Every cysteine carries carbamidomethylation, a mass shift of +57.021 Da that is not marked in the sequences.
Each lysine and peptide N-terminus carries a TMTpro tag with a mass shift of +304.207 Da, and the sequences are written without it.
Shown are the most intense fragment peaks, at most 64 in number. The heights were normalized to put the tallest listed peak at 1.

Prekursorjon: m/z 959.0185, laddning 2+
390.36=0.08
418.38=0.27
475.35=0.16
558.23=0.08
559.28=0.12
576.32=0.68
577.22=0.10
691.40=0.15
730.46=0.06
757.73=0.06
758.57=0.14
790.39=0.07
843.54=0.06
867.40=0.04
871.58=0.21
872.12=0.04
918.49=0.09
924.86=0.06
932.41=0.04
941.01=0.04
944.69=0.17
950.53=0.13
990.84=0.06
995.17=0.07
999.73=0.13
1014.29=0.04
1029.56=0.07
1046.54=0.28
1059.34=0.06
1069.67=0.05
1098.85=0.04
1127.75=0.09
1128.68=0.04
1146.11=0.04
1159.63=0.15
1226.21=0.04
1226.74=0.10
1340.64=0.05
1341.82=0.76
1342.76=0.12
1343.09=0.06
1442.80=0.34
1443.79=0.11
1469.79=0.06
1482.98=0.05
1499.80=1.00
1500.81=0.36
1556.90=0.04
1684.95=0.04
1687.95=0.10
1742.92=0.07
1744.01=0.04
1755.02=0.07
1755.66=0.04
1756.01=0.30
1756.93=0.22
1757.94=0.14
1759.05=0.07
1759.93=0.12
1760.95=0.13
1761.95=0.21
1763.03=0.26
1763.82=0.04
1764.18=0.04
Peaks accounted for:
- 576.32: y4
- 691.40: y5
- 790.39: y6
- 918.49: y7
- 1046.54: y8
- 1159.63: y9
- 1442.80: y11
- 1499.80: y12
- 418.38: b1
- 475.35: b2
- 758.57: b4
- 871.58: b5
- 999.73: b6
- 1127.75: b7
- 1226.74: b8
- 1341.82: b9
- 1469.79: b10
- 1556.90: b11
- 1742.92: b12
- 559.28: y4-NH3
- 1029.56: y8-NH3
- 390.36: a1
- 730.46: a4
- 843.54: a5
- 577.22: y4 M+1
- 1128.68: b7 M+1
- 1342.76: b9 M+1
- 1443.79: y11 M+1
- 1500.81: y12 M+1
- 1744.01: b12 M+1
Sequences that fit:
1. LGPWIQQVDQSWR (confident)
PTMs: only the fixed ones; Cleavages seen: 11 of 12; Protein: Folate receptor alpha (FOLR1, F7BP60); Residues: 113-125; Measured neutral mass: 1916.022 Da; Termini: one end was not made by the enzyme; Order taken from the database: P3-W4

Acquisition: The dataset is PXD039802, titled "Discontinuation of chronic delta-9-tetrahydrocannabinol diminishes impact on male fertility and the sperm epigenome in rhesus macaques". In terms of species, the sample is from Macaca mulatta. Sample conditions: run type: fraction series; material: seminal fluid; mixed conditions: pre-THC, moderate THC, heavy THC and post-discontinuation samples plus pooled reference. The proteins had been digested by trypsin. Data were collected on Orbitrap Fusion. Fragment masses are of low resolution, good to about 0.5 m/z.